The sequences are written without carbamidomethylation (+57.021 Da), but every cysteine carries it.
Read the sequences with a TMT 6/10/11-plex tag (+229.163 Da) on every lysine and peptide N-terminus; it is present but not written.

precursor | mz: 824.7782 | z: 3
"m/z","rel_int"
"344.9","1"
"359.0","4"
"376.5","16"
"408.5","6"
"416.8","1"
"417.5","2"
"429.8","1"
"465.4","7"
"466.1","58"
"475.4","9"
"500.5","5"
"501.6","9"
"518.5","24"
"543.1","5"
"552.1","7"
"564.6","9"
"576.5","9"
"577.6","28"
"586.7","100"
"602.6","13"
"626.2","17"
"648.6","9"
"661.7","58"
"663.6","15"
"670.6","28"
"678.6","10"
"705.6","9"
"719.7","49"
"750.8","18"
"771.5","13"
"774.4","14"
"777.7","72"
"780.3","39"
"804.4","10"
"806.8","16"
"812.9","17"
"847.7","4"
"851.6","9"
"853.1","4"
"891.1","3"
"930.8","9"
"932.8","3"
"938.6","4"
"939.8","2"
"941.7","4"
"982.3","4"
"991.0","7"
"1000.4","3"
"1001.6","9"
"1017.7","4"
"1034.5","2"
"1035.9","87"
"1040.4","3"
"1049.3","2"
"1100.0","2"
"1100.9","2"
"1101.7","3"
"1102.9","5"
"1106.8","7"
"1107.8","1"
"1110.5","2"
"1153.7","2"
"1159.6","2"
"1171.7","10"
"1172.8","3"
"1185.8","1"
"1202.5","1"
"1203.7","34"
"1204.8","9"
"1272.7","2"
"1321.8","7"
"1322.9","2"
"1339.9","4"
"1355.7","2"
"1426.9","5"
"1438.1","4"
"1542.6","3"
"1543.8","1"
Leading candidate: KEVDATS[Phospho]PAPSTSSTVK
Certainty: 95%
Chemical formula: C95[13C]12H182N22[15N]3O38P; Theoretical neutral mass: 2471.3129 Da; Error: -0.0 ppm; Intensity explained: 59%; Bond coverage: 15 of 16; From protein: Gamma-interferon-inducible protein 16 (IFI16, Q16666)
Peak identities:
| m/z | ion |
|---|---|
| 359.0 | b2^2+ |
| 376.5 | y1 |
| 408.5 | b3^2+ |
| 466.1 | b4^2+ |
| 475.4 | y2 |
| 501.6 | b5^2+ |
| 518.5 | y8^2+ |
| 552.1 | b6^2+ |
| 576.5 | y3 |
| 586.7 | b7-98^2+ |
| 602.6 | y10^2+ |
| 663.6 | y4 |
| 670.6 | b9-98^2+ |
| 719.7 | b9^2+ |
| 750.8 | y5 |
| 812.9 | b12-98^2+ |
| 851.6 | y6 |
| 853.1 | b12-18^2+ |
| 930.8 | b4 |
| 938.6 | y7 |
| 1000.4 | b16-98^2+ |
| 1001.6 | b5 |
| 1035.9 | y8 |
| 1049.3 | b16^2+ |
| 1102.9 | b6 |
| 1106.8 | y9 |
| 1107.8 | y9 13C |
| 1171.7 | b7-98 |
| 1172.8 | b7-98 13C |
| 1203.7 | y10 |
| 1204.8 | y10 13C |
| 1339.9 | b9-98 |
| 1438.1 | b9 |

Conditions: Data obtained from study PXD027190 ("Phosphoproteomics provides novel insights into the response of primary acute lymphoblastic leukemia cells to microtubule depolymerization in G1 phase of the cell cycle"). The sample material stems from Homo sapiens. RIPA lysis, FASP trypsin/LysC digestion, TMT10-plex labelling, TiO2 and Fe-NTA phosphopeptide enrichment, basic pH RP fractionation into 18 super-fractions, nanoLC C18, Orbitrap Fusion Lumos SPS-MS3. Conditions of this sample: strain: ALL-5 primary acute lymphoblastic leukemia cells; material: cells (G1 phase, elutriated); health: acute lymphoblastic leukemia; medium: Iscove's Modified Dulbecco's Medium with supplements; extract: phosphopeptide enriched (TiO2 and Fe-NTA). Enzymatic digestion was performed using trypsin. Run on Orbitrap Fusion Lumos. Fragment m/z values are accurate only to about 0.5.